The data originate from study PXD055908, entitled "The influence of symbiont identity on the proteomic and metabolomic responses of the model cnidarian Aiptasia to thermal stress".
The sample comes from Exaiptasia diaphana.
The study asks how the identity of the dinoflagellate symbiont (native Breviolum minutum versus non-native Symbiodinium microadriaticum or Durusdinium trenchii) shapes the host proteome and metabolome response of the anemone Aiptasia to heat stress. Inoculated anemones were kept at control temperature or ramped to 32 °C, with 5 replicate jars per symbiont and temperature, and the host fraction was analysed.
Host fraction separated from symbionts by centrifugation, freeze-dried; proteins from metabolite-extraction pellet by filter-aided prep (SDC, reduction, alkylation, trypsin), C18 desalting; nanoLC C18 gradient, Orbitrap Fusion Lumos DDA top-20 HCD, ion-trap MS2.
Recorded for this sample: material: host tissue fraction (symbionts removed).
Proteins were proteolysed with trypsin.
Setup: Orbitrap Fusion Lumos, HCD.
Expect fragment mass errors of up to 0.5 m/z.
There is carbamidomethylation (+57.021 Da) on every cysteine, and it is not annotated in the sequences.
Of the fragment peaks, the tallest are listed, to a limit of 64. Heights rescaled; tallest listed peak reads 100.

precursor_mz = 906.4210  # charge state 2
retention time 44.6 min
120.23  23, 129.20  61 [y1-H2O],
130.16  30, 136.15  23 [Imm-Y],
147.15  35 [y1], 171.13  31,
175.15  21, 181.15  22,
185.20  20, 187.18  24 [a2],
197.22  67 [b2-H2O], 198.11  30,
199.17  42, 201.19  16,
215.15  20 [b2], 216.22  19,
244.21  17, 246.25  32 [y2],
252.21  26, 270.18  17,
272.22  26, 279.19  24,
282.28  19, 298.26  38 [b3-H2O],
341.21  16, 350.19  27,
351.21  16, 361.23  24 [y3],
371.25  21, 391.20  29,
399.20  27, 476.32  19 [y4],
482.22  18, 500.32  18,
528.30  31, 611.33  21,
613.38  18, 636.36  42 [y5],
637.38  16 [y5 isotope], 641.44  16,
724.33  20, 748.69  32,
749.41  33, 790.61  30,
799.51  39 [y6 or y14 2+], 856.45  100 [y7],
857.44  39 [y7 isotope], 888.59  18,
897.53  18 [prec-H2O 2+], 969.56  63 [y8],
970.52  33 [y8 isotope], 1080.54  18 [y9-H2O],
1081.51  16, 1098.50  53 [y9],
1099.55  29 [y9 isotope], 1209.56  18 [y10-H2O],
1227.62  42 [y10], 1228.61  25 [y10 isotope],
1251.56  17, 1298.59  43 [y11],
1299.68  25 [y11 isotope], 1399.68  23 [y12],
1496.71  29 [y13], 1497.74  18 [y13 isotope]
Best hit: ITTPTAEELGYCDDVK
Reliability: 0.99
Modifications: only the fixed ones; Monoisotopic mass: 1810.8295 Da; Error: -1.1 ppm; Bond coverage: 13 of 15; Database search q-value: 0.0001; Source protein: T-complex protein 1 subunit theta (A0A913XV80)